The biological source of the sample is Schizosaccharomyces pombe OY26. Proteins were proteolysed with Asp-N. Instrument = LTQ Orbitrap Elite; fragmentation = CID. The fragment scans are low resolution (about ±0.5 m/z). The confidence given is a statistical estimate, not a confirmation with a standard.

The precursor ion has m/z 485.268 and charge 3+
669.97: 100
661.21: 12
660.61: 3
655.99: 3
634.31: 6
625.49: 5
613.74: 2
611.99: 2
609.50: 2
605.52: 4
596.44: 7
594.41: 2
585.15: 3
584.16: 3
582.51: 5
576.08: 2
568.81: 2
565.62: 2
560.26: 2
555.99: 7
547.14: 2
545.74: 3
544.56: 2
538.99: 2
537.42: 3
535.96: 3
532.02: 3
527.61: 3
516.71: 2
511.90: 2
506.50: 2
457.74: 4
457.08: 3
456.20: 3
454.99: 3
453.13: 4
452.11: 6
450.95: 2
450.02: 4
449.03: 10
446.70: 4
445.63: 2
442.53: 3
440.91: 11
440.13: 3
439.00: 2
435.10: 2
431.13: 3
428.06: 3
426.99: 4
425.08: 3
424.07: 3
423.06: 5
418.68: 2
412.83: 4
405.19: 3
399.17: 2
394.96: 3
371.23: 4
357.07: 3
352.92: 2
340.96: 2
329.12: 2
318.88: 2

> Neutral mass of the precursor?
1452.782 Da, i.e. (m/z − 1.00728) × 3.

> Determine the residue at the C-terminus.
Proline, i.e. P.

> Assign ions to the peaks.
440.91 b12-H2O+++ or y12-H2O+++, 669.97 y12++ or b12++

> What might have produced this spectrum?
1. DLKIENKVPETAP: near certain

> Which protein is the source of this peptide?
Enhancer of mRNA-decapping protein 4-like protein pdc1 (pdc1, O13892), residues 882 to 894.